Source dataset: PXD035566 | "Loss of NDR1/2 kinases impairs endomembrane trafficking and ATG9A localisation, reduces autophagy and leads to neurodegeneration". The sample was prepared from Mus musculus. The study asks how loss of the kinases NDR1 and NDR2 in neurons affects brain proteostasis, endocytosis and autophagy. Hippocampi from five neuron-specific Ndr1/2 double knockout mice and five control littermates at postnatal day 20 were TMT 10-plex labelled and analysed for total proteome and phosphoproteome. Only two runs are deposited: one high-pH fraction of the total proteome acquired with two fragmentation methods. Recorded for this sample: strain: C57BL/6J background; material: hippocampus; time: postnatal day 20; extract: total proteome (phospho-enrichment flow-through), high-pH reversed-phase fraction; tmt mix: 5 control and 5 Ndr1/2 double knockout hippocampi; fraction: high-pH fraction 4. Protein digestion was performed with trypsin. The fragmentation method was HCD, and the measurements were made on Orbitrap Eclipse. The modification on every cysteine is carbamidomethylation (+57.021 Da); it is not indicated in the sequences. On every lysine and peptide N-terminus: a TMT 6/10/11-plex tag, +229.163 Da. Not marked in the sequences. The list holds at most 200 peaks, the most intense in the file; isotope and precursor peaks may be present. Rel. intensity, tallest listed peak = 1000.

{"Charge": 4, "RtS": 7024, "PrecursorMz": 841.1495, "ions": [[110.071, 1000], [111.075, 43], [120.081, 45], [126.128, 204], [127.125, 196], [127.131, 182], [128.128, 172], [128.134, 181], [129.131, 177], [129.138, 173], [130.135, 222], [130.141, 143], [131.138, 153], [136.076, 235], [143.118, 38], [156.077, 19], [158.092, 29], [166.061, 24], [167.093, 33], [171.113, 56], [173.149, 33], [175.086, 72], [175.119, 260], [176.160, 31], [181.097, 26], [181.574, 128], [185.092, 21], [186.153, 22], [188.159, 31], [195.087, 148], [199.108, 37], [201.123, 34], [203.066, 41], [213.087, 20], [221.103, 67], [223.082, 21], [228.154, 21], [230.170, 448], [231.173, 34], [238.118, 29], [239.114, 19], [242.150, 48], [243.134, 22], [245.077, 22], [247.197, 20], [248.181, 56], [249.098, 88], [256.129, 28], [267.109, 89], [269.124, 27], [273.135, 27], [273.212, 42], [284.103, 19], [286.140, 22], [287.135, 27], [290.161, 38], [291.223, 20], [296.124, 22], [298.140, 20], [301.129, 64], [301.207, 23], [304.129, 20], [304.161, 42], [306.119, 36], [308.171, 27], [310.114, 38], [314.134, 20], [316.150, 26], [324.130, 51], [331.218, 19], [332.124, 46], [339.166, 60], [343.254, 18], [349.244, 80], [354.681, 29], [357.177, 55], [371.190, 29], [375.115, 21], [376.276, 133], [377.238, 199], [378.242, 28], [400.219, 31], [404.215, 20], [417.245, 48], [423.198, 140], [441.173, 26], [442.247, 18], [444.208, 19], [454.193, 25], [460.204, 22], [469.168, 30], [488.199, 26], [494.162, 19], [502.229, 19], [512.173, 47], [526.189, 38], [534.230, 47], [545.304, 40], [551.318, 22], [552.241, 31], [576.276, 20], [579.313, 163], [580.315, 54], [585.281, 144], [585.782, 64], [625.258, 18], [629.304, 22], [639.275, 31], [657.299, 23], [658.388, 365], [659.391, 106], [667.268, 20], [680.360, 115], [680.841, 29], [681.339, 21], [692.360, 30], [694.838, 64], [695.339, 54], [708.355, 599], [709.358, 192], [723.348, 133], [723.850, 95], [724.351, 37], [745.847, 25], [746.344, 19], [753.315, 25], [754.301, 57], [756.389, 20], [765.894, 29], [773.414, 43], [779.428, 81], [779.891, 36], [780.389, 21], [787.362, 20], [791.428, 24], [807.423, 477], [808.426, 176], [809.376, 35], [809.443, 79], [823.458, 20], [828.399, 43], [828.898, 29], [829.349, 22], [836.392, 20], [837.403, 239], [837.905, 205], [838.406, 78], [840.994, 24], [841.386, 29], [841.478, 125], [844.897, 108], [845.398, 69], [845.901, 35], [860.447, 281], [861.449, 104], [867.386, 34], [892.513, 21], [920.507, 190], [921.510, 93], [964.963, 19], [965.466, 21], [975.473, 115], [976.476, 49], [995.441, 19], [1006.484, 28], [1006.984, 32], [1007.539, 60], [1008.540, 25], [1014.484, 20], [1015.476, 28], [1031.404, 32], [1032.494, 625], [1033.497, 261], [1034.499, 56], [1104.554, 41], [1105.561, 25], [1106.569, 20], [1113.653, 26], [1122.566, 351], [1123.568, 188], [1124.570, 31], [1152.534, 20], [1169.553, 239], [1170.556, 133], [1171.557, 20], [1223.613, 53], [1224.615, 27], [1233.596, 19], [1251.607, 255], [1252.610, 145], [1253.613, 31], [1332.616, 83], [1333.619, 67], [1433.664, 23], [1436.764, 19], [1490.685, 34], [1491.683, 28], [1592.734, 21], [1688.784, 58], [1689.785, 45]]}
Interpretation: FW[+15.9949]EVISDEHGIDPTGTYHGDSDLQLER, good, 90%
Monoisotopic mass: 3360.5738 Da
Explained intensity: 87%
Bond coverage: 25 of 26
Neutral mass: 3360.569 Da
What each peak is: y1 175.119, y2 304.161, y3 417.245, y4 545.304, y5 658.388, y6 773.414, y7 860.447, y8 975.473, y9 1032.494, y10 1169.553, y10(2+) 585.281, y11 1332.616, y12 1433.664, y13 1490.685, y13(2+) 745.847, y15 1688.784, y15(2+) 844.897, b1 377.238, b2 579.313, b3 708.355, b4 807.423, b5 920.507, b6 1007.539, b7 1122.566, b8 1251.607, b9(2+) 694.838, b10(2+) 723.348, b11(2+) 779.891, b12(2+) 837.403, b15(2+) 964.963, y1-17 158.092, y2-17 287.135, y3-17 400.219, y6-17 756.389, y9-18 1014.484, y10-17 1152.534, y10-18(2+) 576.276, y14-18(2+) 787.362, b7-18 1104.554, b8-18 1233.596, b12-18(2+) 828.399, b16-18(2+) 1006.484, a1 349.244, a2 551.318, a3 680.360, a4 779.428, a5 892.513, a8 1223.613, int. GI-28 143.118, int. HG-28 167.093, int. GI 171.113, int. PT-18 181.097, int. DP-28 185.092, int. HG 195.087, int. PT 199.108, int. IS 201.123, int. SD 203.066, int. DP 213.087, int. PTG-18 238.118, int. EH-28 239.114, int. LQ 242.150, int. LE 243.134, int. DE 245.077, int. EH-18 249.098, int. PTG 256.129, int. EH 267.109, int. YH-28 273.135, int. GID 286.140, int. DPT-18 296.124, int. ISD-18 298.140, int. YH 301.129, int. W[+15.9949]E-28 304.129, int. EHG-18 306.119, int. HGI 308.171, int. HGD 310.114, int. DPT 314.134, int. ISD 316.150, int. EHG 324.130, int. W[+15.9949]E 332.124, int. DLQ 357.177, int. QLE 371.190, int. GDSD 375.115, int. HGID 423.198, int. SDLQ 444.208, int. SDEH 469.168, int. PTGTYH 657.299, immonium H 110.071, immonium F 120.081, immonium Y 136.076, whole tag 230.170, reporter 126.128, reporter 127.125, reporter 127.131, reporter 128.128, reporter 128.134, reporter 129.131, reporter 129.138, reporter 130.135, reporter 130.141, reporter 131.138, immonium H+i 111.075, whole tag+i 231.173, b1+i 378.242, b2+i 580.315, y10(2+)+i 585.782, y5+i 659.391, b9(2+)+i 695.339, b3+i 709.358, b10(2+)+i 723.850, b10(2+)+2i 724.351, y13(2+)+i 746.344, b11(2+)+i 780.389, b4+i 808.426, b12-18(2+)+i 828.898, b12(2+)+i 837.905, b12(2+)+2i 838.406, y15(2+)+i 845.398, y15(2+)+2i 845.901, y7+i 861.449, b5+i 921.510, b15(2+)+i 965.466, y8+i 976.476, b16-18(2+)+i 1006.984, b6+i 1008.540, y9+i 1033.497, y9+2i 1034.499, b7-18+i 1105.561, b7-18+2i 1106.569, b7+i 1123.568, b7+2i 1124.570, y10+i 1170.556, y10+2i 1171.557, a8+i 1224.615, b8+i 1252.610, b8+2i 1253.613, y11+i 1333.619, y13+i 1491.683, y15+i 1689.785